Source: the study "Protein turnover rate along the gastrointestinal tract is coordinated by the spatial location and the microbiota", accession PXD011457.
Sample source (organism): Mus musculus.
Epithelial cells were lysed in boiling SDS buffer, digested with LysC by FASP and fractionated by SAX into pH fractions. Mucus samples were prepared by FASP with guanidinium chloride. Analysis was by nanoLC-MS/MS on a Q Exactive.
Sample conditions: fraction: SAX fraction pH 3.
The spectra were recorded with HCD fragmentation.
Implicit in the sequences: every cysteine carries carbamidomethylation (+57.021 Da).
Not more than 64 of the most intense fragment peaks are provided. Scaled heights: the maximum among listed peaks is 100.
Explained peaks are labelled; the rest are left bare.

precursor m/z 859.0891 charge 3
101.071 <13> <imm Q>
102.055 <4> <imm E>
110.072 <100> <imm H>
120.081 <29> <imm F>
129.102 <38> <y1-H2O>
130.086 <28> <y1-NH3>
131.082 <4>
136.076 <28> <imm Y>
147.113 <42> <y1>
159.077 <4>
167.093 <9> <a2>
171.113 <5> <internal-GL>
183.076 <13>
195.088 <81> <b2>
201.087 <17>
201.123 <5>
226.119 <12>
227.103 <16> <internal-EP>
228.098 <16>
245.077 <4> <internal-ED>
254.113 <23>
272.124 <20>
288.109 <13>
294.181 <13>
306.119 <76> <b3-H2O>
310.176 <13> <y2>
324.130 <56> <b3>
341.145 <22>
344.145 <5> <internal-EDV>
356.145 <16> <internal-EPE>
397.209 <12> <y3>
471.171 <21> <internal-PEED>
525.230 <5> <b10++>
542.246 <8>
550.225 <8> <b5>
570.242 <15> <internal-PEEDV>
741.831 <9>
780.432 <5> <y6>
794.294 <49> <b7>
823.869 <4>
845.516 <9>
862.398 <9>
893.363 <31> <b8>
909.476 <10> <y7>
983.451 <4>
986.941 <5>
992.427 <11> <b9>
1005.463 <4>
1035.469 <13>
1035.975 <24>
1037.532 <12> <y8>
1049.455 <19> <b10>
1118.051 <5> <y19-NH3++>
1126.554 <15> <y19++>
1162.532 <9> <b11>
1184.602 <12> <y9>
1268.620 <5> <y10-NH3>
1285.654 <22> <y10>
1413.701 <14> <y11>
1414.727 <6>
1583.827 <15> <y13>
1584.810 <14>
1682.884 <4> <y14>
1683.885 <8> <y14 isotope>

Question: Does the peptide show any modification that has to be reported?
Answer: No, nothing to report.

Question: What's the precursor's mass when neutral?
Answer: It comes to 2574.245 Da, via (m/z − 1.00728) × 3.

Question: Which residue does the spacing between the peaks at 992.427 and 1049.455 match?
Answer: The gap is 57.028, which matches glycine (G), residue mass 57.021.

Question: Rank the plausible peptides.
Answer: HGEPEEDVVGLQTFQERLNSYK
Confidence: 0.99

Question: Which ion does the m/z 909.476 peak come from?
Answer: m/z 909.476 is y7: the last 7 residues (ERLNSYK), charge 1+.